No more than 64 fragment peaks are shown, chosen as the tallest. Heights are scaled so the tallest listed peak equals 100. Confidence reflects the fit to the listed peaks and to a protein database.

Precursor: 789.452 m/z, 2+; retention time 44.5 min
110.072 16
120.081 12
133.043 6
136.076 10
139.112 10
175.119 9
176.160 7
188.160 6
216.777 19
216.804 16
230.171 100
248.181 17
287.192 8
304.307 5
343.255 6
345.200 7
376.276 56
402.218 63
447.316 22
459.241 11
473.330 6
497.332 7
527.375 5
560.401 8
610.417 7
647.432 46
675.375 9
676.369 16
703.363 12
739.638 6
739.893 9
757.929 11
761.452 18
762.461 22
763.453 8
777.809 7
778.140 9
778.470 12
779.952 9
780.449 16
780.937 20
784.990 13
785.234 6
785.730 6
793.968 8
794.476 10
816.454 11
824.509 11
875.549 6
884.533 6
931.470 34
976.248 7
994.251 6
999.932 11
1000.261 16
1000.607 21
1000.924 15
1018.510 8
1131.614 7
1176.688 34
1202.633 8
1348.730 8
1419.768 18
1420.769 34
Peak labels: y1 +K(+229.16) = 376.276 | y2 +A = 447.316 | y3 +L = 560.401 | y4 +S = 647.432 | y5 +D = 762.461 | y6 +I = 875.549 | y9 +GPF = 1176.688 | b1 +(+229.16)-G = 287.192 | b2 +D = 402.218 | b3 +G = 459.241 | b5 +PF = 703.363 | b6 +I = 816.454 | b7 +D = 931.470 | b8 +S = 1018.510 | b10 +LA = 1202.633 | parent-H2O++ = 780.449 | parent-NH3++ = 780.937 | immonium F = 120.081 | intact tag = 230.171
Interpretation: (+229.16)-GDGPFIDSLAK(+229.16)
How sure: almost certain
Theoretical neutral mass: 1576.8867 Da | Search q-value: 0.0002 | Organism: Rattus norvegicus | Neutral mass: 1576.889 Da | Residues whose order the peaks leave open: P4-F5

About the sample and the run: Organism of origin: Rattus norvegicus. The protein sample was treated with trypsin for digestion. Setup: Q Exactive HF, HCD.